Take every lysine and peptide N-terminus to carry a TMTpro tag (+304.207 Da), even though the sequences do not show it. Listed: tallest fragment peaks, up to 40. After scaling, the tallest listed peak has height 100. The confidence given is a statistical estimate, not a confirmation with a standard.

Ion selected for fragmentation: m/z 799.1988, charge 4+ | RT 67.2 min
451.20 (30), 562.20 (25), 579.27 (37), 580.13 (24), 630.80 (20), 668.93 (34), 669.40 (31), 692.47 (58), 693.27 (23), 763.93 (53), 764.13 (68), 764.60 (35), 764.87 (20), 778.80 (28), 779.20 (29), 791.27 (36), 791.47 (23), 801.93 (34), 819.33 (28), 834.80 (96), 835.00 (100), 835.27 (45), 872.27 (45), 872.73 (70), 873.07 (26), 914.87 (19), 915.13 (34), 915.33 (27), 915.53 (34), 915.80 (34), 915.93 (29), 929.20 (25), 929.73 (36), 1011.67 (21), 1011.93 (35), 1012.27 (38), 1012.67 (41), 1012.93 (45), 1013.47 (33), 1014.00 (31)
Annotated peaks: y1 = 451.20 | y2 = 579.27 | y3 = 692.47 | y4 = 791.27 | y9 2+ = 819.33 | y11 3+ = 630.80 | b11 2+ = 779.20 | b14 2+ = 929.73 | b15 3+ = 764.13 | b16 3+ = 801.93 | b17 3+ = 835.00 | b19 3+ = 915.33 | b3-H2O or y2-NH3 = 562.20 | y17 3+ or b13 2+ = 872.27 | y3 M+1 = 693.27
Sequence: GFAFVTFDDHDSVDKIVIQK (prob. 0.99)
Mods: only the fixed ones; Calculated mass: 3192.7641 Da; Backbone bonds with an ion: 8 of 19; Observed mass: 3192.766 Da

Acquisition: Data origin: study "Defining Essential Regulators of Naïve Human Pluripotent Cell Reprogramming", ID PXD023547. The sample was taken from Homo sapiens. Experimental condition: material: pluripotent stem cell chromatin; extract: anti-PCGF3+5 chromatin immunoprecipitation (RIME). The protease here was trypsin. MS/MS on Orbitrap Fusion Lumos, fragmentation by CID. Fragment tolerance: 0.5 m/z.